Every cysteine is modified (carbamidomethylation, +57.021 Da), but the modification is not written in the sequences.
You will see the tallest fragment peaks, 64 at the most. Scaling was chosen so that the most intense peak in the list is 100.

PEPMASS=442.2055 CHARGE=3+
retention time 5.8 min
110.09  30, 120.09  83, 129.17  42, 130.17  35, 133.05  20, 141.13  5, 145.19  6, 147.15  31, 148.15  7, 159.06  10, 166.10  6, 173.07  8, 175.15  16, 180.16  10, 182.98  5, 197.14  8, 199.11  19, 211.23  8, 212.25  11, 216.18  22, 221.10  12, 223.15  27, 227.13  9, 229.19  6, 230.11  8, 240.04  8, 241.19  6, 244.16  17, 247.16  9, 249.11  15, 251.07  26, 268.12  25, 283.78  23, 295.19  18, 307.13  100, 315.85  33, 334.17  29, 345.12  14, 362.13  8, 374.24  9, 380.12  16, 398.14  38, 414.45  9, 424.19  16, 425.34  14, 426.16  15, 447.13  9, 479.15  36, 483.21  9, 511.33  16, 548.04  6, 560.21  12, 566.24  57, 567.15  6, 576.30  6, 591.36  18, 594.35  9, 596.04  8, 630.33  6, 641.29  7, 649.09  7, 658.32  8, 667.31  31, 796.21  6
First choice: LM[Oxidation]HLFTSGDCK
Certainty: 99%
Mods: oxidation on M2 | Molecular formula: C56H89N15O18S2 | Monoisotopic mass: 1323.5951 Da | Intensity explained: 50% | Bond coverage: 7 of 10 | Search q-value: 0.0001 | Measured neutral mass: 1323.595 Da | Order taken from the database: L1-H3, G8-D9
Annotated peaks: y1 = 147.15, y2 = 307.13, y4 = 479.15, y4++ = 240.04, y5 = 566.24, y5++ = 283.78, y6 = 667.31, y6++ = 334.17, b3 = 398.14, b4 = 511.33, b5 = 658.32, b7++ = 424.19, y1-H2O = 129.17, b6++ or b3-H2O = 380.12, imm. H = 110.09, imm. F = 120.09, y5 M+1 = 567.15

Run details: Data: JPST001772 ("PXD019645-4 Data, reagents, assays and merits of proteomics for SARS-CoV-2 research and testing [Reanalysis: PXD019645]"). Peptides were generated by digestion with trypsin. Measurements were performed with Orbitrap Fusion Lumos as the instrument. Fragment m/z values are accurate only to about 0.5.